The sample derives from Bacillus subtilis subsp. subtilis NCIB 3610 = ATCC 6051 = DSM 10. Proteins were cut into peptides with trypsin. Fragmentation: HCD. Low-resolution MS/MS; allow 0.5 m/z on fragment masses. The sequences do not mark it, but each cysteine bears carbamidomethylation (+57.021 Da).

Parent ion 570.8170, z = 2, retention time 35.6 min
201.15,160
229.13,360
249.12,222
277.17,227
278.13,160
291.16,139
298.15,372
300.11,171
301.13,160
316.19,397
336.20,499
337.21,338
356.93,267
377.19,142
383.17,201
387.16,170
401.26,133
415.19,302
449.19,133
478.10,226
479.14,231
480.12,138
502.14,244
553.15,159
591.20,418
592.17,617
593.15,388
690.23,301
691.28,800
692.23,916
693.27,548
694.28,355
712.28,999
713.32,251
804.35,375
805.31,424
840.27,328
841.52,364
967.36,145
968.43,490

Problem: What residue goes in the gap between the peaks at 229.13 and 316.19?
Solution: gap=87.06; residue=serine (S); residue mass=87.03

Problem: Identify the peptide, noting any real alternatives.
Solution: LDSLPLSPNGK [99%]

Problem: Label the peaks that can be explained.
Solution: a2 = 201.15, b2 = 229.13, b3-H2O = 298.15, y3-H2O = 300.11, b3 = 316.19, y7++ = 356.93, a4 = 401.26, y4 = 415.19, y5 = 502.14, y7 = 712.28, y7 isotope = 713.32